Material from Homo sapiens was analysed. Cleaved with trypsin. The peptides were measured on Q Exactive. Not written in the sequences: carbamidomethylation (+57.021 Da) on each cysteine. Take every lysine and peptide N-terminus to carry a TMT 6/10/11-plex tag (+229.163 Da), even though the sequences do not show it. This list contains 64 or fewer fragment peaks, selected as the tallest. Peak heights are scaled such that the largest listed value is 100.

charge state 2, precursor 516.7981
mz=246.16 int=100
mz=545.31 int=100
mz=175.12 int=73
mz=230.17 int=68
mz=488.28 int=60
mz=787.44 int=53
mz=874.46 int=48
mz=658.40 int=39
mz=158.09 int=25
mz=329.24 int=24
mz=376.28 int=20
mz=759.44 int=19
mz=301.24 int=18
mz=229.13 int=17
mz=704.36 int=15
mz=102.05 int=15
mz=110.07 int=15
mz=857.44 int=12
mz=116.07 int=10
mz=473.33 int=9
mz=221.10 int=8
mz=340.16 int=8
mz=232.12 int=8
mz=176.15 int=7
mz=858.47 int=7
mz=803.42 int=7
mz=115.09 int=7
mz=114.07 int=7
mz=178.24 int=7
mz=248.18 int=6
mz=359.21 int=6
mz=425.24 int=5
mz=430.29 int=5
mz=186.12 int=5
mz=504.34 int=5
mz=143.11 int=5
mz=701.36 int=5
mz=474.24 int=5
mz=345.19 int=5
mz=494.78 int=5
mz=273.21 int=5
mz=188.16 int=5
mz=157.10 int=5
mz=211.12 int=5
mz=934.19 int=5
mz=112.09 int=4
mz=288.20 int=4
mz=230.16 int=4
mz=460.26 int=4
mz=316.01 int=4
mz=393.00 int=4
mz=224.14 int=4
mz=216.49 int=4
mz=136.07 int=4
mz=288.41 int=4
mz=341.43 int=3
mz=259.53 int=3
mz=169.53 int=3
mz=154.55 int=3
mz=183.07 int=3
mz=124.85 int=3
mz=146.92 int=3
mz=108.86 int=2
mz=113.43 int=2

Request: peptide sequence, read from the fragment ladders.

For precursor m/z 516.7981 and charge 2+: neutral mass 1031.582 Da.

y fragments, read from the C-terminus, starting with one water and one proton (19.018):
y1 175.12: +156.10 = R
y2 246.16: +71.04 = A
y4 488.28: +242.12 = a gap that may be E + L/I, or N + Q (this step gives no order)
y6 704.36: +216.08 = a gap that may be D + T, or E + S (this step gives no order)
Beyond the last y ion, up to the whole peptide (MH+): 328.23 = V with the terminal +229.16

The b series goes from the N-terminus, and its starting value is a proton (1.007):
b1 329.24: +328.23 = V with the terminal +229.16
b2 430.29: +101.05 = T
b3 545.31: +115.02 = D
b4 658.40: +113.09 = L/I
b5 787.44: +129.04 = E
b6 858.47: +71.03 = A
(MH+ - H2O) less the final b ion: 156.11 = R

Sequence matched: VTDLEAR (theoretical mass 1031.581 Da). Telling L from I takes more than these masses.

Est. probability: 0.99
Peak annotations: 102.05 [imm. E], 112.09 [imm. R-NH3], 158.09 [y1-NH3], 175.12 [y1], 229.13 [y2-NH3], 230.17 [whole tag], 246.16 [y2], 301.24 [a1], 329.24 [b1], 430.29 [b2], 488.28 [y4], 545.31 [b3], 658.40 [b4], 704.36 [y6], 759.44 [a5], 787.44 [b5], 858.47 [b6]